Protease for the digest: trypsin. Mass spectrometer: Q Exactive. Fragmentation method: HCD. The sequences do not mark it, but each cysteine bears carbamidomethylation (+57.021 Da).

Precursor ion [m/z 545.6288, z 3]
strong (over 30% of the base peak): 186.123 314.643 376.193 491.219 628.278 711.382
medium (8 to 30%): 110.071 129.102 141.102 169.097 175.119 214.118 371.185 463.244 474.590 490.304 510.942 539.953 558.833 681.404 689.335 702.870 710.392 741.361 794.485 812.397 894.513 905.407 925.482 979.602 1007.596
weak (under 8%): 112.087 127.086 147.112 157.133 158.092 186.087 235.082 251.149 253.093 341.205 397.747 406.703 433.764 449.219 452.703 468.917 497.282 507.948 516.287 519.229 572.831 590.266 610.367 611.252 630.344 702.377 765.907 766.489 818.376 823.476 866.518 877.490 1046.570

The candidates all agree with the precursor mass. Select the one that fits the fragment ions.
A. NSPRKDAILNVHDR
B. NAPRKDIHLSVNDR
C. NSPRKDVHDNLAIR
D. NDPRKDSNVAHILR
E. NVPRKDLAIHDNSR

Selected: E, NVPRKDLAIHDNSR.

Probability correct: 0.99
Peak labels: {"H immonium": 110.07, "R-NH3 immonium": 112.09, "y1-NH3": 158.09, "y1": 175.12, "a2": 186.12, "b2": 214.12, "int. IH": 251.15, "int. HD": 253.09, "y5++": 314.64, "y6++": 371.19, "y3": 376.19, "y7++": 406.70, "y8++": 463.24, "y12+++": 474.59, "y4": 491.22, "int. PRKD": 497.28, "parent-NH3+++": 539.95, "b10++": 572.83, "int. PRKDL": 610.37, "y5-NH3": 611.25, "y5": 628.28, "b11++": 630.34, "int. PRKDLA": 681.40, "y12-H2O++": 702.38, "y12-NH3++": 702.87, "b6": 710.39, "y12++": 711.38, "y6": 741.36, "y7": 812.40, "b7": 823.48, "a8": 866.52, "b8-NH3": 877.49, "b8": 894.51, "y8": 925.48, "a9": 979.60, "b9": 1007.60}